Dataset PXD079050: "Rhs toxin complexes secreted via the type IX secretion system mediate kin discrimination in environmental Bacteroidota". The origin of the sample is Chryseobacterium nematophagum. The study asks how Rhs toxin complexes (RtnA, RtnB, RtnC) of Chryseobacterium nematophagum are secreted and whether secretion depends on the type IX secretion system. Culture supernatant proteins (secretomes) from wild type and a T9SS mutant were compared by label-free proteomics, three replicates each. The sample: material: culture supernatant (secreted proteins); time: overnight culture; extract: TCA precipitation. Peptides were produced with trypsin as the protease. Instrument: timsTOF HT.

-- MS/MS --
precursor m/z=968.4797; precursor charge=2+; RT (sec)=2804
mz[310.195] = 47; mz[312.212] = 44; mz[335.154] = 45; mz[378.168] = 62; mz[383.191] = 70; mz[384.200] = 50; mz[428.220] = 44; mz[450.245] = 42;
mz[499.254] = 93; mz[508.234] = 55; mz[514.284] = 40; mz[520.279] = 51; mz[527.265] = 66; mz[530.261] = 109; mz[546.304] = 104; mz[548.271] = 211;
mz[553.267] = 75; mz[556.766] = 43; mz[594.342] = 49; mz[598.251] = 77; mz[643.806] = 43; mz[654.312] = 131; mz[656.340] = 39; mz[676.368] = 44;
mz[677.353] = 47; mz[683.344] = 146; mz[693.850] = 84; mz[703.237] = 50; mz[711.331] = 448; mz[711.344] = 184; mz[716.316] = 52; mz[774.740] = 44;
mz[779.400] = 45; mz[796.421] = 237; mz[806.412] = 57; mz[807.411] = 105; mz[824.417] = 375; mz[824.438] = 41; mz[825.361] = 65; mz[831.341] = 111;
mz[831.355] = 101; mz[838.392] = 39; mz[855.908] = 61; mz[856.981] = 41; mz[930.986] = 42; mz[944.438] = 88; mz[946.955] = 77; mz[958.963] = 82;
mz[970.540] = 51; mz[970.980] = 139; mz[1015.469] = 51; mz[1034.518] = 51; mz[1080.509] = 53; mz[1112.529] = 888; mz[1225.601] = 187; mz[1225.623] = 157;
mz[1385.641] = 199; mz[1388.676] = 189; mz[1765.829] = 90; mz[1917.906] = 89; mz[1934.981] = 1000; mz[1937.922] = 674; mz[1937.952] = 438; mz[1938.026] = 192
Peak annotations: 716.316 (y(6)), 831.355 (y(7)), 944.438 (y(8)), 1015.469 (y(9)), 508.234 (y(9)^2), 1112.529 (y(10)), 556.766 (y(10)^2), 1225.601 (y(11)), 1388.676 (y(12)), 1765.829 (y(15)), 548.271 (b(5)), 711.331 (b(6)), 824.417 (b(7)), 383.191 (b(4)-18), 530.261 (b(5)-18), 806.412 (b(7)-18), 520.279 (a(5)), 683.344 (a(6)), 796.421 (a(7)), 378.168 (internal TEF), 553.267 (internal EFYL)
Match: GITEFYLPAIDSESHEK, probability 0.99
Modified residues: none
Monoisotopic mass: 1934.9262 Da
Precursor mass error: +9.6 ppm
Share of listed intensity explained: 41%
Bonds covered: 8 of 16
Neutral mass: 1934.945 Da
Residues whose order the peaks leave open: G1-I2, T3-F5, S12-K17